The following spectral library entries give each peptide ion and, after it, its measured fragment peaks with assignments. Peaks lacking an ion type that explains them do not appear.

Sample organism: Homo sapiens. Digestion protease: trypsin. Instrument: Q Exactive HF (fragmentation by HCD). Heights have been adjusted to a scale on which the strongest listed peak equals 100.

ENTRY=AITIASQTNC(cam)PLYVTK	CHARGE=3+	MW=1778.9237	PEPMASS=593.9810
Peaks
129.10: 44 [y1-H2O]; 130.09: 20 [y1-NH3]; 133.04: 14 [immonium C(cam)]; 136.08: 31 [immonium Y]; 147.11: 35 [y1]; 157.13: 100 [a2]; 185.13: 41 [b2]; 248.16: 37 [y2]
268.17: 27 [b3-H2O]; 286.17: 25 [b3]; 347.23: 18 [y3]; 374.21: 24 [int(PLY)]; 510.29: 22 [y4]; 623.38: 13 [y5]; 720.43: 68 [y6]; 880.46: 22 [y7]
994.50: 15 [y8]; 1095.56: 13 [y9]
How sure: high, 99%

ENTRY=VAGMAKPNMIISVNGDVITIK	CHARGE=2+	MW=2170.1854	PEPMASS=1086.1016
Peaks
129.10: 100 [y1-H2O]; 130.09: 14 [y1-NH3]; 143.12: 12 [a2]; 147.11: 39 [y1]; 171.11: 17 [b2]; 172.07: 7 [int(NG)]; 187.14: 13 [int(IT-CO)]; 189.07: 9 [int(GM)]
197.13: 8 [int(IT-H2O)]; 200.14: 55 [a3]; 212.10: 27 [int(PN)]; 215.14: 12 [int(IT)]; 228.13: 87 [b3]; 260.11: 32 [int(AGM)]; 260.20: 19 [y2]; 287.10: 13 [int(NGD)]
331.14: 59 [int(AGMA)]; 331.18: 23 [a4]; 343.14: 41 [int(PNM)]; 359.17: 31 [b4]; 361.24: 40 [y3]; 386.17: 13 [int(VNGD)]; 402.21: 24 [a5]; 428.23: 16 [int(MAKP)]
430.21: 26 [b5]; 456.23: 31 [int(PNMI)]; 474.33: 23 [y4]; 558.31: 10 [b6]; 573.40: 17 [y5]; 655.36: 8 [b7]; 745.44: 12 [y7]; 859.48: 18 [y8]
871.50: 8 [y16 2+]; 900.45: 9 [b9]; 1013.52: 21 [b10]; 1027.56: 7 [y10-H2O]; 1045.59: 28 [y10]; 1126.60: 26 [b11]; 1158.68: 21 [y11]; 1196.62: 7 [b12-NH3]
1213.63: 9 [b12]; 1596.87: 9 [y15-NH3]; 1598.82: 11 [b16]; 1613.89: 70 [y15]
How sure: high, 99%